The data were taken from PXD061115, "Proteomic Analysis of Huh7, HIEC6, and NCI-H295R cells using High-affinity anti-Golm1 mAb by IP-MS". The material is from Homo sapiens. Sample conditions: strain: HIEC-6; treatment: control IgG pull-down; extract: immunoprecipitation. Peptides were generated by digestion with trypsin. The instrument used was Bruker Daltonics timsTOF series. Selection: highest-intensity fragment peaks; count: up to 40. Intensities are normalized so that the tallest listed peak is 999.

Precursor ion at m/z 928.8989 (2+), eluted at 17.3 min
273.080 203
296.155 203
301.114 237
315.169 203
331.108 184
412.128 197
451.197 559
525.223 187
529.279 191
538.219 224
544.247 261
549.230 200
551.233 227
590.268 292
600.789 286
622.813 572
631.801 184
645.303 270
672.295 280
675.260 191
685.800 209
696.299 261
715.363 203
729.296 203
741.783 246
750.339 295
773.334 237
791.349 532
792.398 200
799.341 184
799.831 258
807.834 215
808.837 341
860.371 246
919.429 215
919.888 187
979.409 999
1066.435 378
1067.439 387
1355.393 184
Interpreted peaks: 451.20 [y4], 538.22 [y5 +S], 696.30 [y7 +SA], 979.41 [y10 +PDA], 1066.44 [y11 +S], 807.83 [y17 2+], 791.35 [b8], 296.16 [b3-H2O], 525.22 [b6-H2O], 672.30 [b7-H2O], 773.33 [b8-H2O], 860.37 [b9-H2O], 919.89 [prec-H2O 2+], 301.11 [int(AGGD)], 1067.44 [y11 isotope]
Proposed peptide: ELAGGDFTSPDASASSC[+57.0215]GK
P(correct): 0.90
Mods: carbamidomethylation on C17
Error: -3.3 ppm
Explained intensity: 46%
Bond coverage: 6 of 18
From protein: Neurabin-1 (PPP1R9A, Q9ULJ8)
Protein positions: 363-381
Species: Homo sapiens
Measured neutral mass: 1855.783 Da